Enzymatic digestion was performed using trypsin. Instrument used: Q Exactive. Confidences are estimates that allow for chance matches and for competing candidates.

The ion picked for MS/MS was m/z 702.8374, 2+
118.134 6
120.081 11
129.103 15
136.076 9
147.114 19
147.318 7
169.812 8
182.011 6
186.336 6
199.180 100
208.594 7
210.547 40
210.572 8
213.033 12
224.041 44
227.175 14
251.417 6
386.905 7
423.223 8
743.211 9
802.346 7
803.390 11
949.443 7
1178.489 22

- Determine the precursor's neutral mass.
  Evaluating 2 × (m/z − 1.00728) gives 1403.660 Da.

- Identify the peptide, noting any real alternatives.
  * IIDNFYTDFEK | confident, 99%

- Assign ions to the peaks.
  120.08 [imm(F)] | 129.10 [y1-H2O] | 136.08 [imm(Y)] | 147.11 [y1] | 199.18 [a2] | 227.18 [b2] | 423.22 [y3] | 802.35 [y6] | 949.44 [y7] | 1178.49 [y9]